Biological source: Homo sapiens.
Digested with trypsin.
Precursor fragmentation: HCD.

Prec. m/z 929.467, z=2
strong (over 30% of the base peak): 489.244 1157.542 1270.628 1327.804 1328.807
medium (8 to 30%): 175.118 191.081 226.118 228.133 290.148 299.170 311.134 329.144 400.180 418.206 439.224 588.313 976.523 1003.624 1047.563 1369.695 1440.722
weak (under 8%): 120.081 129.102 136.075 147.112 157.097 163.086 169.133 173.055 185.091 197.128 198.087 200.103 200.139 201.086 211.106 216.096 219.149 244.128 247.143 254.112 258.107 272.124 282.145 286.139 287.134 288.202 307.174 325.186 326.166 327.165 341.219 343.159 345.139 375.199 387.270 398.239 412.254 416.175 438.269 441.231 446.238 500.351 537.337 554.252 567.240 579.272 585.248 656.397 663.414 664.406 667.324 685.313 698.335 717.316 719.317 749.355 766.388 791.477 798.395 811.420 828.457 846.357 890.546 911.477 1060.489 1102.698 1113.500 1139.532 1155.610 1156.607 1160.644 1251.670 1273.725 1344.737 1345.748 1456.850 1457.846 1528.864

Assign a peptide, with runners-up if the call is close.
(+43.01)-FVQAVIPTIEYDYTR - firm

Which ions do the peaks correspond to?
- 175.118: y(1)
- 439.224: y(3)
- 554.252: y(4)
- 717.316: y(5)
- 846.357: y(6)
- 1060.489: y(8)
- 1157.542: y(9)
- 579.272: y(9)²⁺
- 1270.628: y(10)
- 1369.695: y(11)
- 1440.722: y(12)
- 191.081: b(1)
- 290.148: b(2)
- 418.206: b(3)
- 489.244: b(4)
- 588.313: b(5)
- 1139.532: y(9)-H2O
- 163.086: a(1)
- 200.103: int(QA)
- 200.139: int(VQ-CO)
- 228.133: int(VQ)
- 299.170: int(VQA)
- 398.239: int(VQAV)
- 412.254: int(QAVI)
- 441.231: int(PTIE)
- 719.317: int(PTIEYD)
- 120.081: imm. F
- 136.075: imm. Y

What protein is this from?
Ubiquitin-like-conjugating enzyme ATG3 (ATG3, Q9NT62), residues 296 to 310.

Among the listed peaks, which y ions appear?
y1, y3, y4, y5, y6, y8, y9, y10, y11 and y12.

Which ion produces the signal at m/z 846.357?
The signal at m/z 846.357 is annotated y(6): the last 6 residues (EYDYTR), charge 1+.

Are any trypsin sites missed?
No missed cleavages.